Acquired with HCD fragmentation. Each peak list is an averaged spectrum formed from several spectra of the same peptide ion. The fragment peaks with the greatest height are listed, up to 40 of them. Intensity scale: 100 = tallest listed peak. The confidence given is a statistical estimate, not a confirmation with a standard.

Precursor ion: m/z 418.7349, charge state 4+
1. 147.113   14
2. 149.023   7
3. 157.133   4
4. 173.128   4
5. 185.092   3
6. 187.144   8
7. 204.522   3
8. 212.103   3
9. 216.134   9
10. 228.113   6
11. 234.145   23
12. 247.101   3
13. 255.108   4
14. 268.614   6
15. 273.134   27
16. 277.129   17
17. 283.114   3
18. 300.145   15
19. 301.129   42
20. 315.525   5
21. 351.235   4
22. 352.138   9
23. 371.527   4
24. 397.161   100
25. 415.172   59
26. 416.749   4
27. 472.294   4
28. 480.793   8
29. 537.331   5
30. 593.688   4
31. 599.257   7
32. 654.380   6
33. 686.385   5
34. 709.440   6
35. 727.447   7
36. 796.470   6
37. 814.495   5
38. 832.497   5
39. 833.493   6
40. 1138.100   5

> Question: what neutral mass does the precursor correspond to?
Computed: 1670.910 Da. Method: (m/z − 1.00728) × 4.

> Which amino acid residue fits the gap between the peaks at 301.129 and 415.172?
The two peaks differ by 114.043; this matches asparagine (N), residue mass 114.043.

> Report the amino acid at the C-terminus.
K, that is, lysine.

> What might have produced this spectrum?
HYNPSLKDRLTISK
Match confidence: 0.99

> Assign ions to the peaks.
- 397.16: b3-H2O
- 415.17: b3
- 301.13: b2
- 273.13: a2
- 234.15: y2
- 147.11: y1
- 216.13: y2-H2O
- 480.79: y8^2+
- 599.26: b5
- 832.50: y7
- 537.33: y9^2+
- 416.75: y7^2+
- 283.11: b2-H2O
- 185.09: internal PS
- 212.10: internal NP

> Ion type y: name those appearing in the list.
y1, y2, y7, y8 and y9.

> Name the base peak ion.
Ion: b3-H2O. m/z: 397.161. Corresponds to the first 3 residues (HYN), charge 1+ after loss of water.

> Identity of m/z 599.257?
The identity of the m/z 599.257 peak is b5: the first 5 residues (HYNPS), charge 1+.